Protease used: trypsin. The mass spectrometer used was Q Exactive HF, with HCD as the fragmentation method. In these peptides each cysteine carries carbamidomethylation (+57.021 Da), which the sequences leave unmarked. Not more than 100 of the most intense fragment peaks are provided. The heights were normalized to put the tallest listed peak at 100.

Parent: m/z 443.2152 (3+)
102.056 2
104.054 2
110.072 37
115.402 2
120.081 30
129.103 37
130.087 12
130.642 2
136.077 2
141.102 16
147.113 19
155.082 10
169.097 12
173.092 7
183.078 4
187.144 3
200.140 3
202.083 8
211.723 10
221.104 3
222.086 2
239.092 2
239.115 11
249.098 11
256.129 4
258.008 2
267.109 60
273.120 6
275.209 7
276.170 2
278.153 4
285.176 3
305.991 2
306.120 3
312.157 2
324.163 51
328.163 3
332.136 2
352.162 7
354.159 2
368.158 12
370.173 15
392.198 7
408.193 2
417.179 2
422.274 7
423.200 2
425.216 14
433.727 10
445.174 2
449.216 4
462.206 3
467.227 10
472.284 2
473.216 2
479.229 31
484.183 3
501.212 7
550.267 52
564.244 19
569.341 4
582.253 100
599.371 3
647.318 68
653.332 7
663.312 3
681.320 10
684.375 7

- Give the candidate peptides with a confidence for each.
  HETVDVPASNMK - very strong, 99%

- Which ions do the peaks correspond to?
  Imm-E 102.056, Imm-M 104.054, Imm-H 110.072, y_1-H2O 129.103, y_1-NH3 130.087, PA-CO internal 141.102, y_1 147.113, PA internal 169.097, SN internal 202.083, a_2 239.115, b_2-H2O 249.098, PAS internal 256.129, b_2 267.109, ASN internal 273.120, y_2 278.153, DVP internal 312.157, y_6^2 324.163, b_3 368.158, PASN internal 370.173, y_3 392.198, b_8^2 425.216, b_4-H2O 449.216, y_4-NH3 462.206, b_4 467.227, y_4 479.229, PASNM internal 501.212, y_5 550.267, b_5-H2O 564.244, b_5 582.253, y_6 647.318, b_6-H2O 663.312, b_6 681.320

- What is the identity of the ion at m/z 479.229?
  Ion: y_4. m/z: 479.229. Corresponds to the last 4 residues (SNMK), charge 1+.

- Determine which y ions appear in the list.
  y1, y2, y3, y4, y5 and y6.

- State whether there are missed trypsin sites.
  None.

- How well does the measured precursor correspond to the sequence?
  The mass error is 0.0 ppm, as the calculated m/z is 443.2152.